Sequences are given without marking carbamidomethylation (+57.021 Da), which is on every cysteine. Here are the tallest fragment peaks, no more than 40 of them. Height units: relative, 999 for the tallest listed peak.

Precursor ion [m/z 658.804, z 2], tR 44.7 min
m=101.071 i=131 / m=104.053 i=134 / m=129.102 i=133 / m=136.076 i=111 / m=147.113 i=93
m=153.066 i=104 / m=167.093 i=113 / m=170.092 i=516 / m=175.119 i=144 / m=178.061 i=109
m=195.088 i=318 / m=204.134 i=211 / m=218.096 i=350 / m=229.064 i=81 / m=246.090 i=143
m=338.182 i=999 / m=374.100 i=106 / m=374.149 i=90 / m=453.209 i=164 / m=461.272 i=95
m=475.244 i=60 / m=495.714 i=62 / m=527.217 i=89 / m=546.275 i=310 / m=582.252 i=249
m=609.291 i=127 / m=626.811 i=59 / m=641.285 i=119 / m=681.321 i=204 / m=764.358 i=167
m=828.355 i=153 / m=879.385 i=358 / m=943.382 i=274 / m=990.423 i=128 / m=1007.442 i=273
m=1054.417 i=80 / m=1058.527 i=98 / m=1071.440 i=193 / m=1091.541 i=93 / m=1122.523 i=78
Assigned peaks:
  147.113 y(1) +K
  204.134 y(2) +G
  461.272 y(5) +GSI
  1122.523 y(11)
  195.088 b(2) +GH
  129.102 y(1)-18
  1058.527 y(11)-64
  167.093 a(2)
  104.053 imm(M)
Best hit: GHGGWM[Oxidation]VDGSIGK
How sure: good
Alternatives: -
Elemental formula: C56H85N17O18S
Monoisotopic mass: 1315.5979 Da
Share of listed intensity explained: 17%
From protein: Uncharacterized protein (PBR_1849, D8DUU6)
Probable co-eluting peptide: NMQDM[Oxidation]VEDYR, 2+, precursor 658.77. Ions: y(1) 175.119, b(2) 246.090, y(2) 338.182, b(3) 374.149, y(3) 453.209, y(4) 582.252, y(5) 681.321, y(6) 828.355, y(7) 943.382, y(8) 1071.440

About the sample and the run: Species sampled: Segatella baroniae B14. Protein extraction, SDS-PAGE, in-gel tryptic digest, STAGE tips; nano-LC (C18, 110 min gradient) on Q Exactive HF-X, label-free quantification with MaxQuant. Conditions of this sample: strain: B14; material: cells; medium: M2-B. The protease here was trypsin. Fragmentation: HCD.